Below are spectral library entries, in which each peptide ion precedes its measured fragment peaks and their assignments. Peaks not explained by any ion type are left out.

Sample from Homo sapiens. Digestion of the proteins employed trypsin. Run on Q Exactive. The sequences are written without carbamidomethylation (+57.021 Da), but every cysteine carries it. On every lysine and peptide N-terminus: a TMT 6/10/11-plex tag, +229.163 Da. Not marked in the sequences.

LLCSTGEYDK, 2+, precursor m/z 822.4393
  230.170(100) intact tag
  376.275(38) y1
  343.254(37) b1
  315.259(23) a1
  456.338(18) b2
  616.369(12) b3
  654.365(8) y3
  588.369(7) a3
  990.513(7) b7
  1028.510(7) y7
  703.399(6) b4
  491.302(6) y2
  840.430(6) y5
  962.518(6) a7
  1268.603(5) b9
  1188.544(5) y8
  675.407(5) a4
  1301.623(4) y9
  428.344(4) a2
  941.480(4) y6
  861.470(4) b6
  776.452(4) a5
  804.446(3) b5
Conf.: high

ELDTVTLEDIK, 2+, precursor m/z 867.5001
  230.170(100) intact tag
  489.362(76) y2
  587.323(70) b3
  359.213(61) b1
  376.275(50) y1
  1245.637(37) b9
  688.375(32) b4
  331.218(27) a1
  888.490(24) b6
  787.441(22) b5
  472.295(19) b2
  1147.676(18) y8
  604.387(17) y3
  733.430(16) y4
  870.475(16) b6-H2O
  947.562(14) y6
  846.513(12) y5
  670.356(10) b4-H2O
  759.444(8) a5
  1262.712(7) y9
  660.378(6) a4
  1001.567(5) b7
  1046.622(5) y7
  1375.800(4) y10
Conf.: high

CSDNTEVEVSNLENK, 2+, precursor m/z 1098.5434
  230.170(100) intact tag
  592.258(58) b3
  936.395(45) b6
  376.277(35) y1
  1164.502(29) b8
  490.319(29) y2
  619.364(26) y3
  362.206(25) a1
  933.522(16) y6
Conf.: high